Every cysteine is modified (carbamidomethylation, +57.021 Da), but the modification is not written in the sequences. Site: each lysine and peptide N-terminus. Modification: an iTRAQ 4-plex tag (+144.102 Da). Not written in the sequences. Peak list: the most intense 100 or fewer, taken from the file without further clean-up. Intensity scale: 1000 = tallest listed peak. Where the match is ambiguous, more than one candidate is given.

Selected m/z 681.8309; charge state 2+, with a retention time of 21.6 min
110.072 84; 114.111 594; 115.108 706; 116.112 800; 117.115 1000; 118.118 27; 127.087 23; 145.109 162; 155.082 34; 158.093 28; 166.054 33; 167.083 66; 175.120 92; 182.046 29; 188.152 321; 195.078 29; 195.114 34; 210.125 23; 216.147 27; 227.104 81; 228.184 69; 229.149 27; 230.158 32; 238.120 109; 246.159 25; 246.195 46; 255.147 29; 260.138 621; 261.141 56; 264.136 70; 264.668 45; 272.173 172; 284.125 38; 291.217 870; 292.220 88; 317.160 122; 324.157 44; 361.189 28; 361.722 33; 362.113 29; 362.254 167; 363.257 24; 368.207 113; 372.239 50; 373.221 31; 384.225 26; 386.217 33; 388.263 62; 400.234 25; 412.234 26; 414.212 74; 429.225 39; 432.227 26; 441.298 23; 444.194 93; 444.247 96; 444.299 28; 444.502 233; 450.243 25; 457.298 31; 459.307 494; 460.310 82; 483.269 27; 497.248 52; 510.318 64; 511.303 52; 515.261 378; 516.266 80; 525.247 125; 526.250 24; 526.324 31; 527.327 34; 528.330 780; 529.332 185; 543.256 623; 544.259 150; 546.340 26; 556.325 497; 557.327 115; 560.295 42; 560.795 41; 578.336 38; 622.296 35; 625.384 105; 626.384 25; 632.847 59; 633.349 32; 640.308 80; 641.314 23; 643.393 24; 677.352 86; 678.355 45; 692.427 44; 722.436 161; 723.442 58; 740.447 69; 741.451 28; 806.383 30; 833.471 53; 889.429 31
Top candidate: DGPEPPS[Phospho]PAK (very strong)
Modified residues: phosphorylation on S7; Monoisotopic mass: 1361.6472 Da; Intensity explained: 71%; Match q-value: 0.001; From protein: Zinc finger protein 335 (ZNF335, Q9H4Z2); Residues: 970-979; Observed mass: 1361.647 Da; Residues the ladder does not order: P6-S7
Peak labels:
- 291.217: y1
- 362.254: y2
- 459.307: y3
- 260.138: b1
- 317.160: b2
- 414.212: b3
- 543.256: b4
- 640.308: b5
- 441.298: y3-18
- 528.330: y4-98
- 625.384: y5-98
- 722.436: y6-98
- 361.722: y6-98^2
- 525.247: b4-18
- 622.296: b5-18
- 806.383: b7-98
- 386.217: a3
- 515.261: a4
- 632.847: prec-98^2
- 127.087: internal GP-28
- 155.082: internal GP
- 195.114: internal PP
- 227.104: internal PE
- 284.125: internal GPE
- 324.157: internal PEP
- 362.113: internal PPS[Phospho]
- 145.109: tag ion
- 114.111: reporter ion
- 115.108: reporter ion
- 116.112: reporter ion
- 117.115: reporter ion
- 118.118: reporter ion 13C
- 261.141: b1 13C
- 292.220: y1 13C
- 363.257: y2 13C
- 460.310: y3 13C
- 516.266: a4 13C
- 526.250: b4-18 13C
- 529.332: y4-98 13C
- 544.259: b4 13C
- 626.384: y5-98 13C
- 633.349: prec-98^2 13C
- 641.314: b5 13C
- 723.442: y6-98 13C

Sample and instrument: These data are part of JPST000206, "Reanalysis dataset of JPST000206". Species: Homo sapiens. Sample details: strain: HCT116; material: cells; extract: IMAC phosphopeptide enrichment; itraq mix: metastatic clone (116, 117) and non-metastatic parent clone (114, 115). The peptides result from digestion with trypsin. For these measurements the instrument was LTQ Orbitrap Velos.